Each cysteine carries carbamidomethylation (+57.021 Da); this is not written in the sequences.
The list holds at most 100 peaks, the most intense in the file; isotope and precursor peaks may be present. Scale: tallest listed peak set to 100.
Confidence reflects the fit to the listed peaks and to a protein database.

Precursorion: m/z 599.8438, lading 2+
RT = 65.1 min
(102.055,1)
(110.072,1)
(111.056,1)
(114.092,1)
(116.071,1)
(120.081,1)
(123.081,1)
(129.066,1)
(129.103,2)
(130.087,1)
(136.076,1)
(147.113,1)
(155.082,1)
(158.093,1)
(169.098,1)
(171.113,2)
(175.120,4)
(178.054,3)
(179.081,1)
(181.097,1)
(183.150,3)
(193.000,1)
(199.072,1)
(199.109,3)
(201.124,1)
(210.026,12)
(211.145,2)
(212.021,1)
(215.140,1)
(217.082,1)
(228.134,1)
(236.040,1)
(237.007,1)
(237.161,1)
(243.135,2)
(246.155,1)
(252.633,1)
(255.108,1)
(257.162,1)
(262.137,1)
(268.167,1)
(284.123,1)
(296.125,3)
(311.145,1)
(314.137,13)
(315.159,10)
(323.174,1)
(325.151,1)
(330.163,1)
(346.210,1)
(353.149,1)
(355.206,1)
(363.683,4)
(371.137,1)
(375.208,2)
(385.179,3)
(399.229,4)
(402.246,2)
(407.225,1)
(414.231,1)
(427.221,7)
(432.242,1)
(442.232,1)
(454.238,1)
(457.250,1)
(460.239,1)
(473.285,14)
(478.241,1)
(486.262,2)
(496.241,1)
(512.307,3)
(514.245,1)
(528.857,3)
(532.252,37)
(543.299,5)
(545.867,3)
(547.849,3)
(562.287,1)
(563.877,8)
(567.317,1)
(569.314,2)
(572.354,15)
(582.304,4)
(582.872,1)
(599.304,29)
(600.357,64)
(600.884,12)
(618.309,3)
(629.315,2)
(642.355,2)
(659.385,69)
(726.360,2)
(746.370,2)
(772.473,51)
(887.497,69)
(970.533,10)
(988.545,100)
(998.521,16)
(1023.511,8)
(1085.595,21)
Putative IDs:
  LPTDLSVAK(fo)AR [very likely]
Mass error: +1.1 ppm | Intensity explained: 60% | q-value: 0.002 | Observed mass: 1197.673 Da
Fragment ions:
m/z 158.093: y1-NH3
m/z 171.113: internal VA
m/z 175.120: y1
m/z 181.097: internal PT-H2O
m/z 183.150: a2
m/z 199.072: internal TD-H2O
m/z 199.109: internal PT
m/z 201.124: internal LS
m/z 211.145: b2
m/z 217.082: internal TD
m/z 228.134: internal AK(fo)
m/z 246.155: y2
m/z 296.125: internal PTD-H2O
m/z 314.137: internal PTD
m/z 402.246: y3
m/z 427.221: b4
m/z 473.285: y4
m/z 486.262: y9-NH3^2+
m/z 543.299: y10^2+
m/z 572.354: y5
m/z 642.355: y6-NH3
m/z 659.385: y6
m/z 772.473: y7
m/z 887.497: y8
m/z 970.533: y9-H2O
m/z 988.545: y9
m/z 1085.595: y10

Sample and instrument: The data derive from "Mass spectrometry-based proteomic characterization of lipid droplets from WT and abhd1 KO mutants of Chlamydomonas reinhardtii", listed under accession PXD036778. Source organism: Chlamydomonas reinhardtii. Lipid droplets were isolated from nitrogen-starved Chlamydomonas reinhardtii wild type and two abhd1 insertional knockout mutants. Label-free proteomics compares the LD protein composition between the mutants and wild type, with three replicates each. The sample: material: isolated lipid droplets; treatment: nitrogen starvation; genotype: wild type. The digesting enzyme was trypsin. Measured on Q Exactive HF.